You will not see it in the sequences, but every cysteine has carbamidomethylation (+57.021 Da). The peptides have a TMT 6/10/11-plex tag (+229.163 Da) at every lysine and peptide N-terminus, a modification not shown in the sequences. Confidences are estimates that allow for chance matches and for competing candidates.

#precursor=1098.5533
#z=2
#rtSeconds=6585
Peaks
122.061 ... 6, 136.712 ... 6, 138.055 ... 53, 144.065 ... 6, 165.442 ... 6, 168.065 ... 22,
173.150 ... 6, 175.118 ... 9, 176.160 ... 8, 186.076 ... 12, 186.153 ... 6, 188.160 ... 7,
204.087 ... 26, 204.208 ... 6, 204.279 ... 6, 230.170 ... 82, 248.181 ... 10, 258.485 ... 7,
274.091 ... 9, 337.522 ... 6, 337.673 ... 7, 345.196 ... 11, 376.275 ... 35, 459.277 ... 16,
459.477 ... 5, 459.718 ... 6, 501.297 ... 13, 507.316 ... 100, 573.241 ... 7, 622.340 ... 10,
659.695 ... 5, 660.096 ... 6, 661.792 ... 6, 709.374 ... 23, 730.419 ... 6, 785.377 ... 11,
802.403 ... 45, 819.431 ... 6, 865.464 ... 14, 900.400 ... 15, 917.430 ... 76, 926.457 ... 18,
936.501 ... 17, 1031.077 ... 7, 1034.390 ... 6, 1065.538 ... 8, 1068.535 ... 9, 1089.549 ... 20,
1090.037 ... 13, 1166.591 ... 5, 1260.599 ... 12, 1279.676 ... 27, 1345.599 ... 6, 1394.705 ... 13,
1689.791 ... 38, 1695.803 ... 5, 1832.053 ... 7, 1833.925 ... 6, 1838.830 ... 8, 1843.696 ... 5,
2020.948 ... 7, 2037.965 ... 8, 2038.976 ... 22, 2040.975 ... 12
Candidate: DRWDDLTEAGVSDMK (confident, 99%)
Elemental formula: C88[13C]8H152N22[15N]2O32S
Error: -0.6 ppm
Cleavages seen: 12 of 14
Measured neutral mass: 2195.092 Da
Fragment matches:
230.170	intact tag
345.196	b1
376.275	y1
501.297	b2
507.316	y2
573.241	int RWDD
622.340	y3
709.374	y4
785.377	b4-NH3
802.403	b4
865.464	y6
900.400	b5-NH3
917.430	b5
926.457	y14^2
936.501	y7
1065.538	y8
1089.549	prec-H2O^2
1090.037	prec-NH3^2
1166.591	y9
1260.599	b8
1279.676	y10
1394.705	y11
1689.791	b13
1695.803	y13

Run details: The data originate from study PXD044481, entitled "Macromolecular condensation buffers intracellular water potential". Taxonomy: Mus musculus. Experimental condition: material: primary lung fibroblasts; tmt channels: control, hypoosmotic, hyperosmotic, low temperature, high temperature (duplicates) mixed in one run. The proteins had been digested by trypsin. Spectra from Q Exactive, fragmentation method HCD.